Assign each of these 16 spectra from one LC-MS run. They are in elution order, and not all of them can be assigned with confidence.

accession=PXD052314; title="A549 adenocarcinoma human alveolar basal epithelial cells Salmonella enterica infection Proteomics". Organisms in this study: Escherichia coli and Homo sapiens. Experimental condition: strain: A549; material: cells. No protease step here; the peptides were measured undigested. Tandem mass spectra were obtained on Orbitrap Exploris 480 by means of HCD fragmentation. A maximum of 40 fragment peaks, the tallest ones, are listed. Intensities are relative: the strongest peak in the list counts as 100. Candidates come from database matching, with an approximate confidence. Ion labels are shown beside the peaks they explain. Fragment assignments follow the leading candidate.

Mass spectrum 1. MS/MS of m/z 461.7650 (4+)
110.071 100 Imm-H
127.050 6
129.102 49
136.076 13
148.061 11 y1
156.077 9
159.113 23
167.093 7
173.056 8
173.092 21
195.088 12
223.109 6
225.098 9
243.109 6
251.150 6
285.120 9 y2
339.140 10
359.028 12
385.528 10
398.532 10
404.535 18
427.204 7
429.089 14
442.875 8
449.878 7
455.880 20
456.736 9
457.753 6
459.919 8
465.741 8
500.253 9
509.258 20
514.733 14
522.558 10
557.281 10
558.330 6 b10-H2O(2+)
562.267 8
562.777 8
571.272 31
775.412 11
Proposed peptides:
1) SSKDAIKKKFQGIKHE (uncertain, 60%)

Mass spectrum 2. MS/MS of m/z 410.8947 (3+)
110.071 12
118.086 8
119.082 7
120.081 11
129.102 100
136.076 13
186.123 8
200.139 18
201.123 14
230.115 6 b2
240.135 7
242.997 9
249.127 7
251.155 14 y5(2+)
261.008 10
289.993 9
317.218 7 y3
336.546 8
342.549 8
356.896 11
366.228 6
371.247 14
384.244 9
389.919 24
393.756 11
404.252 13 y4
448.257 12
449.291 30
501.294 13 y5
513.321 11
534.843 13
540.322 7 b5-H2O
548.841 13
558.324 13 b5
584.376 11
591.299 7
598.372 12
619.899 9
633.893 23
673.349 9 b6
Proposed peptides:
1) TQKTVDGPSGKL (probable, 90%)
Precursor error: +0.6 ppm

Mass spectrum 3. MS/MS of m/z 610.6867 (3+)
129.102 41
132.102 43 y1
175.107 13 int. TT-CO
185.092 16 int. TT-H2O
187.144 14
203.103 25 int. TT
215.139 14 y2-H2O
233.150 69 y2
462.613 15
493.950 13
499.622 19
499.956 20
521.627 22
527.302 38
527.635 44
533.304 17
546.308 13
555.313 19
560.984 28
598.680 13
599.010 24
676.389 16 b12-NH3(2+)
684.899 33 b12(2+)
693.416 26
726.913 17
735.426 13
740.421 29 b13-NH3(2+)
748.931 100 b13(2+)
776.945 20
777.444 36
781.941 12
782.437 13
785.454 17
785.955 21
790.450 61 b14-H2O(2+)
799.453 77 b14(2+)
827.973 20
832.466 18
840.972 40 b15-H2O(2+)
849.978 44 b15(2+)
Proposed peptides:
1) KGAKIKELRENTQTTI (probable, 90%)
Precursor error: +0.7 ppm

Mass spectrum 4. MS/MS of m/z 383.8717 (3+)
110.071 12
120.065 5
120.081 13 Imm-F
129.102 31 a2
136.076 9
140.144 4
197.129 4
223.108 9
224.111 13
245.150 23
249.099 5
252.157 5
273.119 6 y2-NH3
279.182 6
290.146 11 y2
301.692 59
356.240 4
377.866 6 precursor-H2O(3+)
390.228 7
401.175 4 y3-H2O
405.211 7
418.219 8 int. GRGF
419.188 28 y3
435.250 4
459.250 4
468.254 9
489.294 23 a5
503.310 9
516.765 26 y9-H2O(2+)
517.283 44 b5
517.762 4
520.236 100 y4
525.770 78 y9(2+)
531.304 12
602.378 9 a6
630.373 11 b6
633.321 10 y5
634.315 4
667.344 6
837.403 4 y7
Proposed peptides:
1) VGRGFLTERD (secure, 99%)
Precursor error: -0.5 ppm

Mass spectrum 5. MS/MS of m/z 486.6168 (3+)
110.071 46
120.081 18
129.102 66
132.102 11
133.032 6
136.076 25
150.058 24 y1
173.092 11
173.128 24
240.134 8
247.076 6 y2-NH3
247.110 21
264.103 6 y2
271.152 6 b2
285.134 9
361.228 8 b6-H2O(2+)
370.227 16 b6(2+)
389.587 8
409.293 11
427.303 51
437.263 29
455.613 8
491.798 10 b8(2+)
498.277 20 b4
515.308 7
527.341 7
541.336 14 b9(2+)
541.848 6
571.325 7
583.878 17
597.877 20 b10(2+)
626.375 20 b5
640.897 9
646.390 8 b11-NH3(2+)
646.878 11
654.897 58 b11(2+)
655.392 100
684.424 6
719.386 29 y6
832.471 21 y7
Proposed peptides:
1) NRVQKLSRVINM (secure, 99%)
Precursor error: -0.7 ppm

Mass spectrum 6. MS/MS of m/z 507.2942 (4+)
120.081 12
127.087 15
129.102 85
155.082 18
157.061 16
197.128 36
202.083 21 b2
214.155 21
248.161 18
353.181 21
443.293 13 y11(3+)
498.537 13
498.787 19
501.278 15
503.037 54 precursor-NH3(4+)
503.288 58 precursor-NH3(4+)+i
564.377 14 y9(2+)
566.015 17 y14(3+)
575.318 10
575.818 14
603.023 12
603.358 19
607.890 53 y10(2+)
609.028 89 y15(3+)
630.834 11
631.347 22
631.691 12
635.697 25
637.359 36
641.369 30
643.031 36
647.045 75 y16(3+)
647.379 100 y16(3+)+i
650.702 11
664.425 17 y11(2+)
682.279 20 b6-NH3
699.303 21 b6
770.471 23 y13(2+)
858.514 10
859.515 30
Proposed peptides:
1) SNERPDISSIQRRIKKV (probable, 90%)
Precursor error: +1.7 ppm

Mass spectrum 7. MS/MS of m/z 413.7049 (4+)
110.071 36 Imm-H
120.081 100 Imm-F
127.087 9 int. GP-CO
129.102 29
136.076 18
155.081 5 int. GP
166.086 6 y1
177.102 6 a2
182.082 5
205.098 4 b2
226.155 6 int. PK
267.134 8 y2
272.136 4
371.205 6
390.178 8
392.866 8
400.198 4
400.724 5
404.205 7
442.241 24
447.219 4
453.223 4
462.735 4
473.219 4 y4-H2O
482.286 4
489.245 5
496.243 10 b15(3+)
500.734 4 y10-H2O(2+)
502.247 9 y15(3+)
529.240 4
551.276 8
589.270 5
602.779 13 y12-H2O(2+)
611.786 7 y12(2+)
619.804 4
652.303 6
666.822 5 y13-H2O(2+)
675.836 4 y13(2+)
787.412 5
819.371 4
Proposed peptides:
1) FGPKGFGRGGAESHTF (probable, 90%)
Precursor error: +0.1 ppm

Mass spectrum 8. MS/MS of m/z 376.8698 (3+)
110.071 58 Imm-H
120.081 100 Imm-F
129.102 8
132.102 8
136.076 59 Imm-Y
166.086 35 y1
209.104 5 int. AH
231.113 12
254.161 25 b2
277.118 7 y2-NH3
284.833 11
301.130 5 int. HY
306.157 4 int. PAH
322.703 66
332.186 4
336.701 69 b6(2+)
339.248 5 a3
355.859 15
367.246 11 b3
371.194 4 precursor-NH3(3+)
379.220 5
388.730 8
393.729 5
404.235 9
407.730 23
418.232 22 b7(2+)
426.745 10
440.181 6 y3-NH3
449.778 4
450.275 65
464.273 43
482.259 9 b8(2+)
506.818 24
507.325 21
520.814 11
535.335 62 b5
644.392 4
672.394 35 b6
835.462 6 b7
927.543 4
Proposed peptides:
1) PRLPAHYQF (secure, 99%)
Precursor error: -0.0 ppm

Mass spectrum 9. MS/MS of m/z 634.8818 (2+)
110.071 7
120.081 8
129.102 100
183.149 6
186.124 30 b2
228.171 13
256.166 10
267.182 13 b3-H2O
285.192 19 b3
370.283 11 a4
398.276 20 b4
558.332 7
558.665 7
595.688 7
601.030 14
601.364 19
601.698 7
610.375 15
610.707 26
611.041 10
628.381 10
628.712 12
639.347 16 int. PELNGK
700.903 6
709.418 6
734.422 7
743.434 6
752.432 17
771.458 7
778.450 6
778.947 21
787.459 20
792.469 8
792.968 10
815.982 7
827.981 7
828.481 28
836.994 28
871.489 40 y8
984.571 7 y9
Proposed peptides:
1) GKVIPELNGKLT (uncertain, 45%)
2) GKVLPELNGKLT (uncertain, 45%)

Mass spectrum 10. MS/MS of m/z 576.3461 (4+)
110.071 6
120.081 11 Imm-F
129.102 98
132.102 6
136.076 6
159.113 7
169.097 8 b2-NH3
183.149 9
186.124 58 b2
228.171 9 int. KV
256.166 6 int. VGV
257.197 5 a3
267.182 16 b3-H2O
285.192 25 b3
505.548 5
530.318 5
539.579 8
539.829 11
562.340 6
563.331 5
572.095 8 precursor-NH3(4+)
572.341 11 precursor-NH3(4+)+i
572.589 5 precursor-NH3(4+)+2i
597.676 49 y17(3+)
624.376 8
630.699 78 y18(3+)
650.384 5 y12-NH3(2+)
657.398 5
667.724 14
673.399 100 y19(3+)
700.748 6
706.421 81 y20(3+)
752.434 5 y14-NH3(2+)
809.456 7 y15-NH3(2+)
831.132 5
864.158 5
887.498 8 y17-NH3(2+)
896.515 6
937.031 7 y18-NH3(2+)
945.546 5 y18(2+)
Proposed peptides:
1) GKVKVGVNGFGRIGRLVTRAAF (uncertain, 60%)

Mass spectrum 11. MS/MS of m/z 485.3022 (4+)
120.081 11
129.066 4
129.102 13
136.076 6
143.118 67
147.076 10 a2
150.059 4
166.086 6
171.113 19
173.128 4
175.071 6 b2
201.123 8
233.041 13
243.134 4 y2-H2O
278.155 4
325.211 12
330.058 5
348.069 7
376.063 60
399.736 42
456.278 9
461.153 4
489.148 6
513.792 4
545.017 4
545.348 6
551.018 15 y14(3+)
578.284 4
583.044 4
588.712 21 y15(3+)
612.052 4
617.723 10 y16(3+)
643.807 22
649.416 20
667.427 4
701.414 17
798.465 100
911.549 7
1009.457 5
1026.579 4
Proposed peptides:
1) SSLARLPSLNKLRKLEL (outside chance, 30%)
2) LSSLARLPSLNKLRKLE (outside chance, 30%)

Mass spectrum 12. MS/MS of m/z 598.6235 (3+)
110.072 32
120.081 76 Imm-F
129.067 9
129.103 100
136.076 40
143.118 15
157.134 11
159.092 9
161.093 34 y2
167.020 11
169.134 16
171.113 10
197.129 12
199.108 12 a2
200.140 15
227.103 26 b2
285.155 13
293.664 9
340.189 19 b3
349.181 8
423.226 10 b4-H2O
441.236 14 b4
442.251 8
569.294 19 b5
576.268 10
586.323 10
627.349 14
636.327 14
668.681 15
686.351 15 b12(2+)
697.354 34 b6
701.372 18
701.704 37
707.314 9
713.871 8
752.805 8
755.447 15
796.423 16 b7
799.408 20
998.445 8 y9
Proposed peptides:
1) PELTQQVFDAKNMMAA (secure, 99%)
Precursor error: -0.1 ppm

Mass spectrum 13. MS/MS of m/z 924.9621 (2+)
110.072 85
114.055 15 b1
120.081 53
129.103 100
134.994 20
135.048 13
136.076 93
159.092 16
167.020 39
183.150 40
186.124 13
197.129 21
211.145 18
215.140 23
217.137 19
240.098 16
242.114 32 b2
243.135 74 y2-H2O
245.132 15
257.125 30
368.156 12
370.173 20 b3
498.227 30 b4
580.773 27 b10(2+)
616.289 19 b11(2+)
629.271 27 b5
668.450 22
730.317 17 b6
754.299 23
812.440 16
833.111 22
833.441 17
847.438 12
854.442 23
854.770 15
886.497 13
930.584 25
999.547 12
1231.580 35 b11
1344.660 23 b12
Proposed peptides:
1) (ac)-AQQQMTSSQKALMLEL (secure, 99%)
Precursor error: -1.3 ppm

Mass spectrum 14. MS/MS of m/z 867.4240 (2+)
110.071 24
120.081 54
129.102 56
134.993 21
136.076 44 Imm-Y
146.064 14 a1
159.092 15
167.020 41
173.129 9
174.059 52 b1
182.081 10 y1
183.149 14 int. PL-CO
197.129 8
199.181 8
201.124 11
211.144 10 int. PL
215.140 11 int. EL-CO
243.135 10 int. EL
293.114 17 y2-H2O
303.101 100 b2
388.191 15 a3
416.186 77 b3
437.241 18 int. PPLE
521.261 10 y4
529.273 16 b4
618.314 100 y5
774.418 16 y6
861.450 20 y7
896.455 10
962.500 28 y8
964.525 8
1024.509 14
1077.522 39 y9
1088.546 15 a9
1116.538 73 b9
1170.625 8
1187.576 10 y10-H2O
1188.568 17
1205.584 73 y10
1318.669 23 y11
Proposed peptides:
1) (ac)-MELIQDTSRPPLEY (secure, 99%)
Precursor error: -0.4 ppm

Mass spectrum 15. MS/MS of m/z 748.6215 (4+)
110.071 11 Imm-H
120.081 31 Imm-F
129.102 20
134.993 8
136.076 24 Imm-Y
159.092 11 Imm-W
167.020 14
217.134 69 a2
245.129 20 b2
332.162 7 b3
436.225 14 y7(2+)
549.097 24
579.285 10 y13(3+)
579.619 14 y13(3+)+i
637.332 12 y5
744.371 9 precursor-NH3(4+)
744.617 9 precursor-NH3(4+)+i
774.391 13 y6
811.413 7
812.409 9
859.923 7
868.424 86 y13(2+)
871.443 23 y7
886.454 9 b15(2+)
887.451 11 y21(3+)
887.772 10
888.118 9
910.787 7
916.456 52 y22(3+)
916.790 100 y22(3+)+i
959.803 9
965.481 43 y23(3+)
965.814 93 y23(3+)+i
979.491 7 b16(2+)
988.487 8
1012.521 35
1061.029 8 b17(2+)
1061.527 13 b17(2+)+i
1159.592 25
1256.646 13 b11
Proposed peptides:
1) PFSLLRGPSWDPFRDWYPHSRLFD (probable, 90%)
Precursor error: -1.6 ppm

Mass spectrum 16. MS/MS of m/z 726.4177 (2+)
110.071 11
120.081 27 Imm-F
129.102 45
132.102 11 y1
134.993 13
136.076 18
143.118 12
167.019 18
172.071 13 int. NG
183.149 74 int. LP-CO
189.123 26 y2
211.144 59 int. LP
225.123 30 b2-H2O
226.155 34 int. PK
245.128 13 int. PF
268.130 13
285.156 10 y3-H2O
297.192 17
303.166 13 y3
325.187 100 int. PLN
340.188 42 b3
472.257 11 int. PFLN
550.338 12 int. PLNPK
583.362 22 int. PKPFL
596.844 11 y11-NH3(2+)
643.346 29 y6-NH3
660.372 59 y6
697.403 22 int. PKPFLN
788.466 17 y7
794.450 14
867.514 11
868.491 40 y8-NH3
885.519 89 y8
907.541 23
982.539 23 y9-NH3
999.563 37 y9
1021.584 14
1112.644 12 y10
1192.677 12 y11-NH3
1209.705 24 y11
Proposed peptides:
1) (ac)-SLPLNPKPFLNGL (secure, 99%)
Precursor error: +1.7 ppm